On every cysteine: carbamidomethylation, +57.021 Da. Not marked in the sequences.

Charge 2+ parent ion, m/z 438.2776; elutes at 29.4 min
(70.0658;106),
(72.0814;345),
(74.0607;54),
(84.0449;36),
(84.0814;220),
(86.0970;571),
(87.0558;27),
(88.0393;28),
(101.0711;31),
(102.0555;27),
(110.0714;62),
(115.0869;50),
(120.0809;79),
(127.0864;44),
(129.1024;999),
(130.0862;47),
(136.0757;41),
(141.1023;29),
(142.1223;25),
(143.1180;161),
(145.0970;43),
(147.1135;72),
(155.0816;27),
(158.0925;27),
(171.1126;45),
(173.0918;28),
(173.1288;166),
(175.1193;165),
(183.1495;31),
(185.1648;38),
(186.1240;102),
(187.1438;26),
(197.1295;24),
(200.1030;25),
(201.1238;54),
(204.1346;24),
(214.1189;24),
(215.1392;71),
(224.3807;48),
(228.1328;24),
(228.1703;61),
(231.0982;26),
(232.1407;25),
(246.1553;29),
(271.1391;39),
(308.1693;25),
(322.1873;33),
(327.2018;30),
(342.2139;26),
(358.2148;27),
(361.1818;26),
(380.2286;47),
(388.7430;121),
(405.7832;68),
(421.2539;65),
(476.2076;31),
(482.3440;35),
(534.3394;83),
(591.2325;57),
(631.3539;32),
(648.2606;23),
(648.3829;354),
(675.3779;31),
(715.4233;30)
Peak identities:
| m/z | ion |
|---|---|
| 72.0814 | Imm-V |
| 84.0814 | Imm-K-NH3 |
| 86.0970 | Imm-L/I |
| 87.0558 | Imm-N |
| 120.0809 | Imm-F |
| 158.0925 | y1-NH3+ |
| 175.1193 | y1+ |
| 228.1703 | b2+ |
| 322.1873 | y2+ |
| 327.2018 | int. NLV |
| 342.2139 | b3+ |
| 380.2286 | y6-NH3++ |
| 388.7430 | y6++ |
| 421.2539 | y3+ |
| 534.3394 | y4+ |
| 631.3539 | y5-NH3+ |
| 648.3829 | y5+ |
Suggested sequence: VKNLVFR
Confidence: 99%
Chemical formula: C41H70N12O9 | Calculated monoisotopic mass: 874.5389 Da | Error: +2.0 ppm | Backbone bonds with an ion: 6 of 6 | Precursor neutral mass: 874.541 Da | Residues whose order the peaks leave open: none

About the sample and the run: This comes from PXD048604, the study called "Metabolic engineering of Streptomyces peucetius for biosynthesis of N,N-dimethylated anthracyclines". The sample was taken from Streptomyces peucetius subsp. caesius. Digest: trypsin. Fragmentation: HCD; instrument: Q Exactive HF.